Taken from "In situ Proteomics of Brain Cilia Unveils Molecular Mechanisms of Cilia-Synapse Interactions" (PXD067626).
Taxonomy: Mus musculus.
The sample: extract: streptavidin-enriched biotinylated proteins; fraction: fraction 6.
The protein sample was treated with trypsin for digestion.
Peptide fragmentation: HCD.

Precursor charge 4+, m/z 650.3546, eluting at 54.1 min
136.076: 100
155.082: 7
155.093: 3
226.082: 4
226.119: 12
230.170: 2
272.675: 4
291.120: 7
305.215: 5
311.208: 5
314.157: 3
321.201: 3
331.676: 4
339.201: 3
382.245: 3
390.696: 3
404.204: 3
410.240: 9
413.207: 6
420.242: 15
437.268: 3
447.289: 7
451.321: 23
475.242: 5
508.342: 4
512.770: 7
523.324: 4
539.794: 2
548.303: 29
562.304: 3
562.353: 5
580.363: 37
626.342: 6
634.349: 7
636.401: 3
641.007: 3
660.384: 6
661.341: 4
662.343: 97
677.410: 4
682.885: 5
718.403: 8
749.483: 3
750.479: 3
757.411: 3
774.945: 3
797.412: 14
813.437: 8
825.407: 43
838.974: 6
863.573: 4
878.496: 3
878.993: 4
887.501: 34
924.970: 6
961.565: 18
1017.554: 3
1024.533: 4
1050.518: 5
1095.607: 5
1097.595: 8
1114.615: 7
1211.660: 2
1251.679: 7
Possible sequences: {"[TMTpro]-DQNYPGAIAIHH[Oxidation]PNVAEK[TMTpro]": 0.80, "[TMTpro]-DQNYPGAIAIH[Oxidation]HPNVAEK[TMTpro]": 0.05}
The site of the modification is ambiguous.
Protein match: Protease 1 (P15636)
Residues: 343-360
Observed mass: 2597.389 Da
Peak labels for the first candidate:
m/z 451.321: y1
m/z 580.363: y2
m/z 961.565: y6
m/z 1114.615: y7
m/z 1251.679: y8
m/z 626.342: y8^2
m/z 682.885: y9^2
m/z 718.403: y10^2
m/z 774.945: y11^2
m/z 838.974: y13^2
m/z 887.501: y14^2
m/z 420.242: b1
m/z 548.303: b2
m/z 662.343: b3
m/z 825.407: b4
m/z 1050.518: b7
m/z 924.970: b14^2
m/z 562.353: y2-H2O
m/z 1097.595: y7-NH3
m/z 878.496: y14-H2O^2
m/z 878.993: y14-NH3^2
m/z 634.349: a3
m/z 797.412: a4
m/z 155.082: internal PG
m/z 226.119: internal PGA
m/z 291.120: internal HH[Oxidation]
m/z 339.201: internal PGAI
m/z 404.204: internal IHH[Oxidation]
m/z 410.240: internal PGAIA
m/z 475.242: internal AIHH[Oxidation]
m/z 523.324: internal PGAIAI
m/z 136.076: immonium Y
m/z 305.215: tag ion